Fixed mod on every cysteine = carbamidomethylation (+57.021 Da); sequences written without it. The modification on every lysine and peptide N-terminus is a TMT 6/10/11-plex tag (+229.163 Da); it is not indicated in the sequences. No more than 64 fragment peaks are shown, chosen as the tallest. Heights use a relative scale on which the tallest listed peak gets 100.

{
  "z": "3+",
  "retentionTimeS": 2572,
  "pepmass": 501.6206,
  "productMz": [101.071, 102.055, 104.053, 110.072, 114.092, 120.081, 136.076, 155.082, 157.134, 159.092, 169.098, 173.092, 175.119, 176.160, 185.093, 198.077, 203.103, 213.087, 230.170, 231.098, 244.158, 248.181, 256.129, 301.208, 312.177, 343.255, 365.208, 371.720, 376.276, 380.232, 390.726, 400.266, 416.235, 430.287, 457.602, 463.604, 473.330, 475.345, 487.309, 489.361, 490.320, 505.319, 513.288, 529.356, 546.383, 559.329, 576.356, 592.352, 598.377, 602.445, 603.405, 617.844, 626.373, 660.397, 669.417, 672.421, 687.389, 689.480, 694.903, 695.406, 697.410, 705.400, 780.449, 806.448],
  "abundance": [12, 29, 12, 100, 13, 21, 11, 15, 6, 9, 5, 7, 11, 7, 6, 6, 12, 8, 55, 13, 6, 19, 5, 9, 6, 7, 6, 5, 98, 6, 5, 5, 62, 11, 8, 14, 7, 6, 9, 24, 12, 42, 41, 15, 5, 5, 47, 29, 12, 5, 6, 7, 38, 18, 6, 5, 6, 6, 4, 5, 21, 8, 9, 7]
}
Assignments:
- 376.276: y1
- 505.319: y2
- 576.356: y3
- 705.400: y4
- 806.448: y5
- 301.208: b1
- 416.235: b2
- 513.288: b3
- 626.373: b4
- 697.410: b5
- 487.309: y2-H2O
- 244.158: y2-H2O++
- 559.329: y3-NH3
- 687.389: y4-H2O
- 780.449: b6-H2O
- 598.377: a4
- 669.417: a5
- 102.055: immonium E
- 230.170: cleaved tag
Ranked matches:
1. ADPLATEAEK | very high, 99%
Calculated mass: 1501.8394 Da; Error: +0.4 ppm; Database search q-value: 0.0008; Protein match: 10-formyltetrahydrofolate dehydrogenase (ALDH1L1, A0A669CNF8); Measured neutral mass: 1501.840 Da

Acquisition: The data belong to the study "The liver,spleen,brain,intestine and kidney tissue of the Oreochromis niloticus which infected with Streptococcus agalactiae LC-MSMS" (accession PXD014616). In terms of species, the sample is from Oreochromis niloticus niloticus. Conditions of this sample: fraction: 5. The digest was prepared with trypsin. Instrument: Q Exactive; fragmentation: HCD.